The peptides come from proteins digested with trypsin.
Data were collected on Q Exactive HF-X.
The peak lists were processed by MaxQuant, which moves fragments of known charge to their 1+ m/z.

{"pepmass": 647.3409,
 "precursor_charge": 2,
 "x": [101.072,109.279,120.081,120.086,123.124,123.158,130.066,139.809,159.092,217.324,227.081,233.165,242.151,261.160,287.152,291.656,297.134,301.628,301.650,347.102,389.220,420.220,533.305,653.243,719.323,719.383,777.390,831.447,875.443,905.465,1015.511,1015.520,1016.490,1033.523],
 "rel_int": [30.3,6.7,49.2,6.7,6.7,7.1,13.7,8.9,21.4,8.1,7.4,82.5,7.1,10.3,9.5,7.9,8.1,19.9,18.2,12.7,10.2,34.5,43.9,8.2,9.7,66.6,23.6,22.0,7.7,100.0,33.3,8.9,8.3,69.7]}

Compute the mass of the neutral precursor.
Taking the proton mass 1.00728 off the m/z and then multiplying by 2 gives 1292.667 Da.

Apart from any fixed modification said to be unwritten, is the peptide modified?
No, nothing to report.

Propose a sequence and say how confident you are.
FIQWWLGSTR (prob. 0.99)

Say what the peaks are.
905.465: y7 | 233.165: a2 | 1033.523: y8 | 719.383: y6 | 120.081: imm. F | 533.305: y5 | 420.220: y4 | 1015.511: y8-H2O | 101.072: imm. Q | 159.092: imm. W | 261.160: b2 | 389.220: b3 | 1016.490: y8-NH3 | 242.151: internal IQ

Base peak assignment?
Peak m/z 905.465 -> y7: the last 7 residues (WWLGSTR), charge 1+.

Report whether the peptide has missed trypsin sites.
No missed cleavages.

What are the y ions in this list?
y4, y5, y6, y7 and y8.

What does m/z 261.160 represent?
The peak at m/z 261.160 is assigned to b2, which represents the first 2 residues (FI), charge 1+.